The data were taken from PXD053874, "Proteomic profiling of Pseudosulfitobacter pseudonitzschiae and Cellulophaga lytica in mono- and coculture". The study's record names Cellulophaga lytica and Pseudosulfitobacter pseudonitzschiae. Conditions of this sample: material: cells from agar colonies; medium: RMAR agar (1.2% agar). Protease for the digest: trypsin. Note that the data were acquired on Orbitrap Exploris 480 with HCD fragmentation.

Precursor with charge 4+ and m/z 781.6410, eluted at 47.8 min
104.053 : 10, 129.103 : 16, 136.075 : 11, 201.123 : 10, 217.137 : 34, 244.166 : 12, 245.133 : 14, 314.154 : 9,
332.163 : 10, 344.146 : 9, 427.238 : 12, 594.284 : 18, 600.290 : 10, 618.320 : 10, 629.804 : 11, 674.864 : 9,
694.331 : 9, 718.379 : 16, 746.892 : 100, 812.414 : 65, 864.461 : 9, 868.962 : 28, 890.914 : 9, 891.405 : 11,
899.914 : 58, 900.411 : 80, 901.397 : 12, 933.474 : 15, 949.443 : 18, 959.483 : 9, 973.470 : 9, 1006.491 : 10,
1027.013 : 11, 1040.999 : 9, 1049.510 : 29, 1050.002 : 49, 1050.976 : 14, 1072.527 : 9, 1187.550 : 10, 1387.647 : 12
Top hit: LDDMLKEAGVDAELMGSLGNSIKNFEGAAK
Certainty: probable
Could also be: -
Modified residues: none
Theoretical neutral mass: 3122.5264 Da
Matched intensity: 53%
Bond coverage: 12 of 29
From protein: Gliding motility-associated protein GldL (Celly_0758, F0RCB3)
Location: 103-132
Neutral mass: 3122.535 Da
Peak annotations: y8 = 864.461, y12(2+) = 618.320, y13(2+) = 674.864, y14(2+) = 718.379, y15(2+) = 746.892, y16(2+) = 812.414, y17(2+) = 868.962, y18(2+) = 933.474, b3 = 344.146, b9 = 973.470, b10 = 1072.527, b11 = 1187.550, b11(2+) = 594.284, b12(2+) = 629.804, b13 = 1387.647, b13(2+) = 694.331, y1-18 = 129.103, a2 = 201.123, int ML-28 = 217.137, int ML = 245.133, imm(M) = 104.053